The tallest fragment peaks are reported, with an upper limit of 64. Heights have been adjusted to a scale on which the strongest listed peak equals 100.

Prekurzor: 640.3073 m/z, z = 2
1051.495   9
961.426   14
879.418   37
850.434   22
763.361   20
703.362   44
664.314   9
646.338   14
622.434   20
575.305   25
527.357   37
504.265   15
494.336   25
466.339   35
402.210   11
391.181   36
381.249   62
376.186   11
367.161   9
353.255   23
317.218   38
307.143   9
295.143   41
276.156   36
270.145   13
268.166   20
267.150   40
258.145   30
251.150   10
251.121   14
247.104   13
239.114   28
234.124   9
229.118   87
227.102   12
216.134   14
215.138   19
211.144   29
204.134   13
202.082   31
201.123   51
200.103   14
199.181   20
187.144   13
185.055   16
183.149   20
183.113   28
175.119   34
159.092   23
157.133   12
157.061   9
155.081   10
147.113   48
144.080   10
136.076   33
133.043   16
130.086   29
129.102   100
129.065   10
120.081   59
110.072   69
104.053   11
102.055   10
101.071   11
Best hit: LDSNFGAAIDEK
ID confidence: 90%
Could also be: nothing close
PTMs: none | Formula: C55H86N14O21 | Precursor error: -7.1 ppm | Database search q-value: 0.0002 | From protein: Mitochondrial protein Fmp25 (NCU02267, V5IMN7) | Position in protein: 158-169 | Neutral mass: 1278.600 Da | Order not shown by the fragments: L1-D2, S3-N4
Marked peaks:
147.113: y1
276.156: y2
391.181: y3
504.265: y4
575.305: y5
646.338: y6
703.362: y7
850.434: y8
1051.495: y10
229.118: b2
129.102: y1-H2O
130.086: y1-NH3
258.145: y2-H2O
201.123: a2
200.103: internal GAA
102.055: E immonium
120.081: F immonium

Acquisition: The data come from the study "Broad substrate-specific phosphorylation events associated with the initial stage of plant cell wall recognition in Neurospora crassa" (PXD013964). Taxonomy: Neurospora crassa. Conditions of this sample: strain: FGSC 2489; genotype: wild type; medium: Vogel's salts, pre-grown on 2% sucrose; treatment: glucomannodextrins; dose: 2 mM; time: 2 minute. Digestion enzyme: trypsin. Measurements were performed with Q Exactive as the instrument.